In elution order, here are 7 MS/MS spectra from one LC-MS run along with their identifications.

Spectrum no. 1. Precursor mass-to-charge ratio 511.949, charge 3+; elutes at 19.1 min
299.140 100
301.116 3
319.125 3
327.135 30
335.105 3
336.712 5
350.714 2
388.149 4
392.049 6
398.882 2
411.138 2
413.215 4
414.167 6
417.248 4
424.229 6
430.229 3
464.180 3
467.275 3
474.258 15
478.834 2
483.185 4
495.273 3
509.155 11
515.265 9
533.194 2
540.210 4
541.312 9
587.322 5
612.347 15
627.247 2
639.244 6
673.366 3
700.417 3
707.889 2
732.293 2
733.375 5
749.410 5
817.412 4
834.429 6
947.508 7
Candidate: NKRSTITSREIQT
Confidence in the match: highly likely
Ion assignments: 474.258 = y8²⁺, 587.322 = b5, 700.417 = b6, 707.889 = b12²⁺, 733.375 = y6, 817.412 = y7-NH3, 834.429 = y7, 947.508 = y8

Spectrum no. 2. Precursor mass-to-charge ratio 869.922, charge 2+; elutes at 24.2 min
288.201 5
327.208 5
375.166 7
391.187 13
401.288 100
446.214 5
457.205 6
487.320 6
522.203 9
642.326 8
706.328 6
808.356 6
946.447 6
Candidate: PYNM[Oxidation]LAPKATSGTKED
Confidence in the match: highly likely
Ion assignments: 375.166 = b3, 391.187 = y3, 522.203 = b4, 642.326 = b6-CH4SO, 706.328 = b6, 808.356 = y8

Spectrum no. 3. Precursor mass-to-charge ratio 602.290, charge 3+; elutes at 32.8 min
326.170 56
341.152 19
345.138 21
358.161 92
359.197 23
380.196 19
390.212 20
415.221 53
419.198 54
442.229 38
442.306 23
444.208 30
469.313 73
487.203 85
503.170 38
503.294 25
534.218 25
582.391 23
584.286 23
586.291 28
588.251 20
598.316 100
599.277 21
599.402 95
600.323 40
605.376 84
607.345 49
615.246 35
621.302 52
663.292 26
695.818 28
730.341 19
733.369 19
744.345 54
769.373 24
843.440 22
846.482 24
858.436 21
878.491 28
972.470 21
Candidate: IEDEEKLKEM[Oxidation]EPVEA
Confidence in the match: highly likely
Ion assignments: 326.170 = int. EPV, 358.161 = b3, 415.221 = y4, 487.203 = b4, 695.818 = b11²⁺, 744.345 = b6

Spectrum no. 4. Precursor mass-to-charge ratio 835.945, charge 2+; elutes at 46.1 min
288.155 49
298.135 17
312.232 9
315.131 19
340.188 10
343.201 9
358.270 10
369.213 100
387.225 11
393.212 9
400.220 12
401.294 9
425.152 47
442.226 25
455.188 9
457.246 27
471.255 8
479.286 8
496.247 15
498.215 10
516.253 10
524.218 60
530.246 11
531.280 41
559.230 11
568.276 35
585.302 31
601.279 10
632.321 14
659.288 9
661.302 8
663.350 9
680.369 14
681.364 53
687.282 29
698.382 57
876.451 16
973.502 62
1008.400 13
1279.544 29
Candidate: IQTGNALPPFTPESKA
Confidence in the match: highly likely
Ion assignments: 288.155 = y3-NH3, 343.201 = b3, 400.220 = b4, 531.280 = y5, 568.276 = b6-NH3, 585.302 = b6, 632.321 = y6, 680.369 = b7-H2O, 681.364 = b7-NH3, 698.382 = b7, 876.451 = y8, 973.502 = y9

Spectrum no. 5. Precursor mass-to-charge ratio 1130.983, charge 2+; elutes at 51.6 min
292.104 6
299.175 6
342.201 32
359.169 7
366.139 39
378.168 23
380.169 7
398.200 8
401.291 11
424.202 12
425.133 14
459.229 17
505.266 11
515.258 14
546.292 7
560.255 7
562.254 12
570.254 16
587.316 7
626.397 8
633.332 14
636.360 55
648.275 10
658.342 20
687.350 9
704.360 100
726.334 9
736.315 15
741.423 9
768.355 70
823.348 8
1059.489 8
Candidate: YVDPSSSSSYESGFPTGDHEL
Confidence in the match: highly likely
Ion assignments: 378.168 = b3, 398.200 = y3, 562.254 = b5, 570.254 = y5, 736.315 = b7, 768.355 = y7, 823.348 = b8, 1059.489 = y10

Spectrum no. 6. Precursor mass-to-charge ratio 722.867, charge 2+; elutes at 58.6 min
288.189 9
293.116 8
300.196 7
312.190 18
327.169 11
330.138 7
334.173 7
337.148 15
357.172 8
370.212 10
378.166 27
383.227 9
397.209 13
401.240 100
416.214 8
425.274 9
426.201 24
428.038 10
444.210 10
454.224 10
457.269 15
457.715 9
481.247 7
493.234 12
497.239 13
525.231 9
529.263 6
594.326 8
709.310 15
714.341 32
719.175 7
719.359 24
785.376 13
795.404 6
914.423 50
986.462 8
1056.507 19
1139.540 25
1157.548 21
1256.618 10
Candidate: [Acetyl]-SAEREVAEAATVVA
Confidence in the match: almost certain
Ion assignments: 288.189 = y3, 457.715 = b8²⁺, 493.234 = b9²⁺, 714.341 = b6, 785.376 = b7, 914.423 = b8, 1056.507 = b10, 1139.540 = b11-H2O, 1157.548 = b11, 1256.618 = b12

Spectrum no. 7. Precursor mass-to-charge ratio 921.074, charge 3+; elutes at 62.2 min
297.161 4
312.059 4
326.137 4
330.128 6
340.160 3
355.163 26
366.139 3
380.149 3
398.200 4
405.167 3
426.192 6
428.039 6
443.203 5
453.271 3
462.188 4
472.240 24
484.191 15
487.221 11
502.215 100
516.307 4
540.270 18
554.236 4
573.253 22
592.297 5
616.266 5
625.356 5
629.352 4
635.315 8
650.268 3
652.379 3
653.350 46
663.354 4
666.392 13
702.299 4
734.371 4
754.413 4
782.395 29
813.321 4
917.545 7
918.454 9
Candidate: AEEPLIEPLM[Oxidation]EPEGESYEEAPQEE
Confidence in the match: highly likely
Ion assignments: 330.128 = b3, 355.163 = int. PQE, 380.149 = int. ESY, 405.167 = y3, 453.271 = int. EPLI, 487.221 = int. EPLM[Oxidation], 502.215 = y4, 540.270 = b5, 573.253 = y5, 625.356 = a6, 653.350 = b6, 702.299 = y6, 782.395 = b7, 813.321 = y7-H2O

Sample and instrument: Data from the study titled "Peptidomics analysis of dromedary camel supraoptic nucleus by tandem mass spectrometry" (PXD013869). The sample was prepared from Camelus dromedarius. Seasonal peptidomics of the dromedary camel supraoptic nucleus, part of a study linking hypothalamo-neurohypophyseal system adaptation to summer dehydration. Tissue extracts from summer (n=3) and winter (n=4) animals were pooled by season, fractionated by HPLC, and peptide-containing fractions were characterized by LC-MS/MS for qualitative comparison. The analysis was done without digesting the sample with a protease. MS instrument: impact HD.